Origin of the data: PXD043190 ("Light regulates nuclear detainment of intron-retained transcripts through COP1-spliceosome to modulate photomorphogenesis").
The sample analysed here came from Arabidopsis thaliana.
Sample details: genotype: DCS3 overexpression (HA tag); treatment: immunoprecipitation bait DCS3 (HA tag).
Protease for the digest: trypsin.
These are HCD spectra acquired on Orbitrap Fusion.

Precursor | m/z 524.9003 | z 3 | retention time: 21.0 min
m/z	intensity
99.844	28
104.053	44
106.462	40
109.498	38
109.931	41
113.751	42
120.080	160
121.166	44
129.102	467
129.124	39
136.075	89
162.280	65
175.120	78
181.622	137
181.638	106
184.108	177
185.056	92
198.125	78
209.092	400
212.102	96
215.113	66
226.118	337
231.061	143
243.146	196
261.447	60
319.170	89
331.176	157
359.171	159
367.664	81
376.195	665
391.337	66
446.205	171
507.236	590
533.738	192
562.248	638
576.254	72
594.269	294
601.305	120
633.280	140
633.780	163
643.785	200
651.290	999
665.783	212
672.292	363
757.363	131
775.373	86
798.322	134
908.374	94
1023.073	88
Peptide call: NKPGGFSSM[+15.9949]GSMGSGR [98%]
PTMs: oxidation on M9 | Theoretical neutral mass: 1571.6821 Da | Neutral mass: 1571.679 Da
Peak identities:
651.290: y7
376.195: y4
507.236: y5
226.118: b2-NH3
594.269: y6
665.783: y14²⁺
243.146: b2
533.738: b11²⁺
446.205: internal-PGGFS
633.780: y14-CH4SO²⁺
120.080: Imm-F
359.171: y4-NH3
633.280: y7-H2O
798.322: y8
757.363: b8-H2O
601.305: b6
212.102: internal-PGG
319.170: y3
775.373: b8
175.120: y1
576.254: y6-H2O
215.113: y2-NH3
104.053: Imm-M